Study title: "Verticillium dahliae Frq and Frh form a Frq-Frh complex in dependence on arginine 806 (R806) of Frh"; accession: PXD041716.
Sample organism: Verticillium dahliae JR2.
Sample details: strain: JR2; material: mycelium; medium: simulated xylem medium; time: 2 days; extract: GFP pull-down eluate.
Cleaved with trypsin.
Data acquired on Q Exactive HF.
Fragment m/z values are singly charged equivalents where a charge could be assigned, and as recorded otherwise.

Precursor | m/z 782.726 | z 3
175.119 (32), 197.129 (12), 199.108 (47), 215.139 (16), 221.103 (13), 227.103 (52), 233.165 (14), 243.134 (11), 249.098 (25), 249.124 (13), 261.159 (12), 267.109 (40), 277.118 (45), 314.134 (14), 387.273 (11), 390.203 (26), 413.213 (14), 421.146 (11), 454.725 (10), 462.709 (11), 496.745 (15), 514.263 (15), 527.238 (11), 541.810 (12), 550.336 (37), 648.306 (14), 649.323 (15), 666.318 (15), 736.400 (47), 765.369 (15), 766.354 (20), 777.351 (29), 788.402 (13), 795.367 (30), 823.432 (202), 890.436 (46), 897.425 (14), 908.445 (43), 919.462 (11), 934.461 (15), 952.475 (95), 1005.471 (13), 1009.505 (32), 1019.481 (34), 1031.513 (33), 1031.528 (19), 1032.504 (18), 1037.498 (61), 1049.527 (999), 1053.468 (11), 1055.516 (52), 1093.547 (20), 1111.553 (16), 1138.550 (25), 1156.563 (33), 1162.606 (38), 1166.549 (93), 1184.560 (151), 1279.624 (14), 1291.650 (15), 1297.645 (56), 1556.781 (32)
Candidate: EHGDKVEIFEIPESGEYIVR
Reliability: 0.99
Alternative assignments: none
Modifications: none
Calculated mass: 2345.1539 Da
Explained intensity: 88%
Bonds covered: 13 of 19
Observed mass: 2345.156 Da
Fragment annotation: y1 = 175.119, y3 = 387.273, y4 = 550.336, y6 = 736.400, y7 = 823.432, y8 = 952.475, y9 = 1049.527, y10 = 1162.606, y11 = 1291.650, b2 = 267.109, b6 = 666.318, b7 = 795.367, b8 = 908.445, b8^2 = 454.725, b9 = 1055.516, b10 = 1184.560, b11 = 1297.645, b11^2 = 649.323, y8-18 = 934.461, y9-18 = 1031.513, y9-17 = 1032.504, y18-18^2 = 1031.528, b2-18 = 249.098, b4-18 = 421.146, b6-18 = 648.306, b7-18 = 777.351, b8-18 = 890.436, b9-18 = 1037.498, b10-18 = 1166.549, b11-18 = 1279.624, a10 = 1156.563, int(PE-28) = 199.108, int(EI-28) = 215.139, int(PE) = 227.103, int(IF-28) = 233.165, int(EI) = 243.134, int(FE-28) = 249.124, int(IF) = 261.159, int(FE) = 277.118, int(PES) = 314.134, int(EIF) = 390.203